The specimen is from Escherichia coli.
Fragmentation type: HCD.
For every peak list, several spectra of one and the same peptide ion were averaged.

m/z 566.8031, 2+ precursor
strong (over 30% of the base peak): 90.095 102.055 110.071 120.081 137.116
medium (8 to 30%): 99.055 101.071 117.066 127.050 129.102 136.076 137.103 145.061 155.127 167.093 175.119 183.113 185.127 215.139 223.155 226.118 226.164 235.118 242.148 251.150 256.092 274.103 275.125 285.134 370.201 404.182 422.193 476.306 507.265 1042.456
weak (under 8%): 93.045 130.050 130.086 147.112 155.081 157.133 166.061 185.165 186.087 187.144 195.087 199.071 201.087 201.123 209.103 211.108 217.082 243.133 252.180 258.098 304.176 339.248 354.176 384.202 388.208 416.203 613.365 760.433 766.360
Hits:
1. GSEVFHHLAK(+8) 0.99
Chemical formula: C45[13C]6H77N13[15N]2O14
Backbone bonds with an ion: 8 of 9
From protein: Enolase (eno, P0A6P9)
Matched peaks: 155.127 (y1), 226.164 (y2), 339.248 (y3), 476.306 (y4), 613.365 (y5), 760.433 (y6), 145.061 (b2), 274.103 (b3), 137.116 (y1-H2O), 127.050 (b2-H2O), 256.092 (b3-H2O), 117.066 (a2), 384.202 (int(VFH)), 388.208 (int(HHL)), 422.193 (int(FHH)), 102.055 (immonium E), 110.071 (immonium H), 120.081 (immonium F)